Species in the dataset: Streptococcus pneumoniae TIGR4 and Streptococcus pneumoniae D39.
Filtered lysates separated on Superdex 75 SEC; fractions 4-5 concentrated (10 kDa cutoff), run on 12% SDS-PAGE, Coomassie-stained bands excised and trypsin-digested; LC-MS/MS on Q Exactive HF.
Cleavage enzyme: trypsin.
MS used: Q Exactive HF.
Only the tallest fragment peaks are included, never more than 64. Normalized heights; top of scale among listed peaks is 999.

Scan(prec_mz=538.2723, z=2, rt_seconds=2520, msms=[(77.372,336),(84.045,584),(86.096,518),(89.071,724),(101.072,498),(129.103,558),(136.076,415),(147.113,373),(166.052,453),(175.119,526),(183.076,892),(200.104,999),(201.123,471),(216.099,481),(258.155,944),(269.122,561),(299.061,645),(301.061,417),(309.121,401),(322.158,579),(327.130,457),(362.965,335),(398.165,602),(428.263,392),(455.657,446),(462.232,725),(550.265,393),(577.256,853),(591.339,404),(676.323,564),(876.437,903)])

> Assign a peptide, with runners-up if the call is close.
AQSLVDEASR (confidence 99%)

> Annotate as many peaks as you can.
* 84.045 = immonium E-H2O
* 86.096 = immonium L/I
* 101.072 = immonium Q
* 175.119 = y1
* 183.076 = b2-NH3
* 200.104 = b2
* 269.122 = b3-H2O
* 462.232 = y4
* 577.256 = y5
* 676.323 = y6
* 876.437 = y8

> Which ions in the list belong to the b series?
b2.

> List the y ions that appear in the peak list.
y1, y4, y5, y6 and y8.